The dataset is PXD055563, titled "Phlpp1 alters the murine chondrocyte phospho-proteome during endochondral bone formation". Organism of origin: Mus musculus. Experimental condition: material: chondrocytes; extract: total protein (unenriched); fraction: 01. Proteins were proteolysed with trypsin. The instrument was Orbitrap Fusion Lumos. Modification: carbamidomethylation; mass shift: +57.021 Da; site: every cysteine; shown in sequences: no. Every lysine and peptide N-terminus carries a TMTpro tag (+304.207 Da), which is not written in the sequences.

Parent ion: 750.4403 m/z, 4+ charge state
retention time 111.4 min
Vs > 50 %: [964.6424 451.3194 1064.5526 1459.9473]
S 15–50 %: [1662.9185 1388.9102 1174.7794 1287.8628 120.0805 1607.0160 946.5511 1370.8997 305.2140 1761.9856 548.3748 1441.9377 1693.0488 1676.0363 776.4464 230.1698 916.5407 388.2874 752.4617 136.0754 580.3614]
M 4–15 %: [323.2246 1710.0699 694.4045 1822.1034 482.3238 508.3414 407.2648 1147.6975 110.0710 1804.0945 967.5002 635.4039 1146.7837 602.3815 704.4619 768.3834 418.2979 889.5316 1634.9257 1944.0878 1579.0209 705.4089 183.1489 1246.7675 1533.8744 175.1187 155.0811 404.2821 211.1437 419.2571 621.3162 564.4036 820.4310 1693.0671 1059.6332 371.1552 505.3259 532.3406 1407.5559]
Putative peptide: NIKPLLTAFSQLPGSENEK
Conf.: 99%
Mods: only the fixed ones
Chemical formula: C117[13C]21H227N27[15N]6O39
Calculated mass: 2997.7321 Da
Explained intensity: 60%
Protein's organism: Mus musculus
Residues whose order the peaks leave open: P4-L5, S10-Q11, G14-E16
Assigned peaks: y(1) (451.32); y(2) (580.36); y(3) (694.40); y(6) (967.50); y(7) (1064.55); b(1) (419.26); b(2) (532.34); b(3) (964.64); b(5) (1174.78); b(6) (1287.86); b(7) (1388.91); b(8) (1459.95); b(9) (1607.02); b(11) (1822.10); b(7)-H2O (1370.90); b(8)-H2O (1441.94); b(10)-H2O (1676.04); b(11)-H2O (1804.09); a(5) (1146.78); a(9) (1579.02); int(PG) (155.08); int(PL-CO) (183.15); int(PL) (211.14); int(PGSE) (371.16); imm. F (120.08); intact tag (305.21)